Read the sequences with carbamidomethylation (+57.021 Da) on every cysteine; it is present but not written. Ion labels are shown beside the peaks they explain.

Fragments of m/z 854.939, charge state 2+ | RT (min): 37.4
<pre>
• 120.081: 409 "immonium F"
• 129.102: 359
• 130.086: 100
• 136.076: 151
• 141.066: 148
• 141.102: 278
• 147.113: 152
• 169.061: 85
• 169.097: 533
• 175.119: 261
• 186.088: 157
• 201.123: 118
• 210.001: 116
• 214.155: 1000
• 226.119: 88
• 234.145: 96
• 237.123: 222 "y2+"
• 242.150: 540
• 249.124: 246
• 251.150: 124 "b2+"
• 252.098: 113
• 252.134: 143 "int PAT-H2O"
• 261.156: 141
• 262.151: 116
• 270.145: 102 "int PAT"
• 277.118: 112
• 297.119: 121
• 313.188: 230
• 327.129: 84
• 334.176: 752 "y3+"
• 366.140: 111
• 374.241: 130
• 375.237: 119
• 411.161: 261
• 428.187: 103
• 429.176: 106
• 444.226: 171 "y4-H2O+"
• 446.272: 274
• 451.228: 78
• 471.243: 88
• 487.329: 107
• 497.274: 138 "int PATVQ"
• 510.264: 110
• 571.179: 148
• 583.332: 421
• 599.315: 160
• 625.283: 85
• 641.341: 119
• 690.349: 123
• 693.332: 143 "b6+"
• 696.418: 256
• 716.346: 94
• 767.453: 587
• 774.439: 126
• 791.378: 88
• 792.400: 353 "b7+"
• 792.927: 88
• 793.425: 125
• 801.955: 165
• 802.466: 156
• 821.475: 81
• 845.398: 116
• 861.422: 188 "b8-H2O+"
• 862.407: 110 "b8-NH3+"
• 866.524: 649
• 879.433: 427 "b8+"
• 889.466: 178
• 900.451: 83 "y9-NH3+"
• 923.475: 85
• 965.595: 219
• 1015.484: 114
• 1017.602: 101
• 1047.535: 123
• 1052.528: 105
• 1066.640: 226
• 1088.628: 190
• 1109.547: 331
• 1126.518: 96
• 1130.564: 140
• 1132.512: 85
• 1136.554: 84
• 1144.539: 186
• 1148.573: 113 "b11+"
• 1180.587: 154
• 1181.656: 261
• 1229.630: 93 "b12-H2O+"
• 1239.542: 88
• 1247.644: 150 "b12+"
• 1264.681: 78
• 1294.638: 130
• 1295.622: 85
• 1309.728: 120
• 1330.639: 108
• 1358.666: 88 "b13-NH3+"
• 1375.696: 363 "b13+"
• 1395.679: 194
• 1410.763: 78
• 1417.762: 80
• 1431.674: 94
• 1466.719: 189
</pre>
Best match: HLVDNNVSPATVQPAF
Estimated probability: 99%
Explained intensity: 23%
Source protein: Myosin-A (O00934)
Position in protein: 816-831
Organism: Toxoplasma gondii
Precursor neutral mass: 1707.863 Da
Stretches of unproven order: H1-L2, V3-N6, P9-T11, A15-F16

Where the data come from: Organism of origin: Toxoplasma gondii GT1. Experimental condition: material: tachyzoites. The digest was prepared with trypsin. Which instrument? Q Exactive.